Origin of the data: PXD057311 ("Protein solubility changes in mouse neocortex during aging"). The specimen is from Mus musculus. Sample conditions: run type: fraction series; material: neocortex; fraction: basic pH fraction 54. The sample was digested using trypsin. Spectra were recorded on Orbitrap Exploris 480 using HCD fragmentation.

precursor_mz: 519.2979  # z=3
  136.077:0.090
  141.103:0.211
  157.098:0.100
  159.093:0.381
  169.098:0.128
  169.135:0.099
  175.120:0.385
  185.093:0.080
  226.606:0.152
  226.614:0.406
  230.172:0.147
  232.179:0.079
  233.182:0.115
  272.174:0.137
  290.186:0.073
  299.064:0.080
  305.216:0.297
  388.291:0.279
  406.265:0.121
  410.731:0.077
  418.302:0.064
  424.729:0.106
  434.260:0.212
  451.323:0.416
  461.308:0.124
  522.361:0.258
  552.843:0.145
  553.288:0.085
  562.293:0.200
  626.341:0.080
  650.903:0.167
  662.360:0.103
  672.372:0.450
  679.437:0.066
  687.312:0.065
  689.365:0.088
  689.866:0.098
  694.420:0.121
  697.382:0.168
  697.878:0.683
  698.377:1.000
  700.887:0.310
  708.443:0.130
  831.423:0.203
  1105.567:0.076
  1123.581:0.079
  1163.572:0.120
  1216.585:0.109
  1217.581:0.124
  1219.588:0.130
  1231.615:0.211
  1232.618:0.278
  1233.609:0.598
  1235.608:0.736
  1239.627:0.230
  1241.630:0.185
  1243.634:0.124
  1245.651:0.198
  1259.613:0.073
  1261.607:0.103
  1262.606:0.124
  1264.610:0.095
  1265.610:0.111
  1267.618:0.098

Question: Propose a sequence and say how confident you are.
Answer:
#1 [TMTpro]-EREEWAK[TMTpro], probability 95%

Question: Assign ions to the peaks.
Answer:
451.323 y1
522.361 y2
708.443 y3
434.260 b1
424.729 b4²⁺
1105.567 b6
553.288 b6²⁺
410.731 y4-NH3²⁺
831.423 b4-NH3
406.265 a1
159.093 Imm-W
305.216 cleaved tag

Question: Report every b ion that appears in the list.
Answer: b1, b4 and b6.

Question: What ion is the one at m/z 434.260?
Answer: The signal at m/z 434.260 is annotated b1: the first residue (E), charge 1+.